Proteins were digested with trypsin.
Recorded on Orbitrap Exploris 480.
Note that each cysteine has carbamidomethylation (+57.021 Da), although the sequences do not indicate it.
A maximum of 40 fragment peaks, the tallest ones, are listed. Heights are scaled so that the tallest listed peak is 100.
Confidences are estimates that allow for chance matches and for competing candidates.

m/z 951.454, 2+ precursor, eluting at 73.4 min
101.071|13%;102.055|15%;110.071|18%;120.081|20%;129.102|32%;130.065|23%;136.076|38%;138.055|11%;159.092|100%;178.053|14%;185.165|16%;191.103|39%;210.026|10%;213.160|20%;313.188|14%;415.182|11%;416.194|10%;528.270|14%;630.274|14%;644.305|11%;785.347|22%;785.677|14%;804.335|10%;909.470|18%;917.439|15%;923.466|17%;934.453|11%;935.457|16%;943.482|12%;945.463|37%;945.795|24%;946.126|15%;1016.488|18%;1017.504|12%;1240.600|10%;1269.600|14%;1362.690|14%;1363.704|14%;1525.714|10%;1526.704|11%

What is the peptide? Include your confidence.
LVSSPCCIVTSTYGWTA
Match confidence: 99%

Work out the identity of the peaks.
159.092 (immonium W), 191.103 (y2), 136.076 (immonium Y), 785.347 (y7), 213.160 (b2), 1016.488 (b9), 185.165 (a2), 917.439 (b8), 630.274 (PCCIV internal), 1526.704 (b14 isotope), 644.305 (b6), 1525.714 (b14), 416.194 (y4-H2O), 804.335 (b7)

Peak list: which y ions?
y2 and y7.

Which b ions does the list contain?
b2, b6, b7, b8, b9 and b14.

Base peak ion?
The peak at m/z 159.092 belongs to immonium W, i.e. the immonium ion of tryptophan.

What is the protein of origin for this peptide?
Heat shock protein HSP 90-beta (HSP90AB1, P08238), residues 584 to 600; the same sequence is also encoded elsewhere (other genes: 1).